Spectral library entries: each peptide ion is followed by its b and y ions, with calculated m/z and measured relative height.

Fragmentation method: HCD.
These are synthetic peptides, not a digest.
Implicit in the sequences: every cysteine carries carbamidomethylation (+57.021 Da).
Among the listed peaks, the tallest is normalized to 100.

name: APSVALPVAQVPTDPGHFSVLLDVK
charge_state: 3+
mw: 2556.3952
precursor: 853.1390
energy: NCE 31
mz_array: [147.113,169.097,246.181,256.129,355.198,361.208,426.235,474.292,529.306,539.319,587.376,606.343,636.372,663.856,686.445,735.440,762.906,773.477,806.477,812.441,876.470,911.989,920.545,934.536,1010.049,1033.604,1057.604,1066.591,1102.110,1114.625,1211.678,1326.705,1427.753,1524.806,1623.874,1822.970]
intensity_array: [18,20,42,28,54,13,51,9,8,30,10,41,3,3,3,10,41,14,5,10,4,7,18,10,39,6,5,13,2,5,77,5,6,100,11,3]
ion: ["y1","b2","y2","b3","b4","y3","b5","y4","y9^2+","b6","y5","y11^2+","b7","y12^2+","y6","b8","y14^2+","y7","b9","y15^2+","y16^2+","y17^2+","y8","b10","y19^2+","b11","y9","y20^2+","y21^2+","y10","y11","y12","y13","y14","y15","y17"]

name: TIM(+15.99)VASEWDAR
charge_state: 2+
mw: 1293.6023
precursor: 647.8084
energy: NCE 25
mz_array: [175.119,215.139,246.156,361.183,362.174,461.243,467.225,532.280,540.743,547.262,597.285,619.312,676.305,748.355,763.337,834.374,933.442,934.434,1049.461,1080.478]
intensity_array: [3,31,24,7,56,18,1,9,89,16,7,9,14,1,69,100,66,24,1,65]
ion: ["y1","b2","y2","y3","b3","b4","y8^2+","b5","y9^2+","y4","y10^2+","b6","y5","b7","y6","y7","y8","b8","b9","y9"]

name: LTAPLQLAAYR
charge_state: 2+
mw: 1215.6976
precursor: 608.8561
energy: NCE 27
mz_array: [175.119,215.139,286.176,338.182,383.229,409.219,417.745,466.272,480.257,501.790,593.341,721.399,834.483,931.536,1002.573]
intensity_array: [9,19,2,4,3,9,2,100,14,58,16,19,9,46,16]
ion: ["y1","b2","b3","y2","b4","y3","y7^2+","y8^2+","y4","y9^2+","y5","y6","y7","y8","y9"]

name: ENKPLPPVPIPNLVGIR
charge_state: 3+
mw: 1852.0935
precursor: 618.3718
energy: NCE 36
mz_array: [175.119,244.093,279.192,288.203,340.192,345.224,372.188,384.740,388.719,438.253,441.282,444.293,469.241,486.779,489.808,557.377,582.325,671.420,679.377,768.473,776.430,805.511,875.499,881.557,972.551,978.609,1077.678,1085.635,1174.731]
intensity_array: [7,1,1,1,6,10,1,16,9,2,1,9,5,2,1,10,5,14,9,100,1,1,14,4,1,54,1,1,1]
ion: ["y1","b2","y5^2+","y2","b6^2+","y3","b3","y7^2+","b7^2+","b8^2+","y8^2+","y4","b4","b9^2+","y9^2+","y5","b5","y6","b6","y7","b7","y15^2+","b8","y8","b9","y9","y10","b10","y11"]

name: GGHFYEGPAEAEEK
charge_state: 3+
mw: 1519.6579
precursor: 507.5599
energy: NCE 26
mz_array: [115.050,147.113,203.103,238.621,252.109,276.155,303.142,338.661,346.145,374.656,387.187,399.178,405.198,415.698,423.182,458.701,476.235,480.219,523.222,558.741,562.241,605.278,635.285,676.315,691.283,748.305,773.368,830.389,916.395,959.432,1045.437]
intensity_array: [1,6,1,1,7,14,1,1,3,9,100,11,5,25,23,9,30,1,4,1,9,40,1,41,14,40,16,8,4,1,1]
ion: ["b2","y1","y3^2+","y4^2+","b3","y2","y5^2+","y6^2+","b6^2+","b7^2+","y7^2+","b4","y3","y8^2+","b8^2+","b9^2+","y4","y9^2+","b10^2+","b11^2+","b5","y5","y11^2+","y6","b6","b7","y7","y8","b9","y9","b10"]

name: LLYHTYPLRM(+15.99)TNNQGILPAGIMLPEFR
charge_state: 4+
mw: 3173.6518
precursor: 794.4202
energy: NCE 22
mz_array: [175.119,226.119,227.175,274.645,322.187,331.187,396.707,451.230,453.249,481.760,527.298,545.277,548.283,565.805,587.963,606.970,622.347,628.345,644.665,661.367,682.359,703.368,714.710,738.389,757.397,760.390,791.409,792.407,795.091,795.424,817.411,838.771,876.466,881.441,905.491,909.951,962.513,966.493,1023.035,1033.550,1107.080,1130.603,1135.591,1192.133,1192.632,1243.687,1257.653]
intensity_array: [2,20,1,9,5,6,4,1,3,1,1,1,81,100,4,24,21,1,14,30,8,1,4,4,9,1,2,38,30,65,2,3,1,4,6,30,15,52,70,6,4,35,22,10,18,3,5]
ion: ["y1","y3^2+","b2","y4^2+","y2","y5^2+","y6^2+","y3","y7^2+","y8^2+","b4","b13^3+","y4","y10^2+","b14^3+","b15^3+","y11^2+","b5","b16^3+","y5","b17^3+","b11^2+","b18^3+","b19^3+","b20^3+","b12^2+","b6","y6","b21^3+","y21^3+","b13^2+","b22^3+","b23^3+","b14^2+","y7","b15^2+","y8","b16^2+","b17^2+","y9","b19^2+","y10","b20^2+","b21^2+","y21^2+","y11","b22^2+"]

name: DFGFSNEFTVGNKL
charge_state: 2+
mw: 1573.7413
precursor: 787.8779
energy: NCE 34
mz_array: [132.102,260.197,263.103,320.124,374.240,431.261,467.193,530.330,554.225,631.377,778.446,797.310,907.488,1021.531,1108.563,1255.632,1312.653]
intensity_array: [5,34,82,100,12,68,7,35,3,34,26,5,11,11,37,5,11]
ion: ["y1","y2","b2","b3","y3","y4","b4","y5","b5","y6","y7","b7","y8","y9","y10","y11","y12"]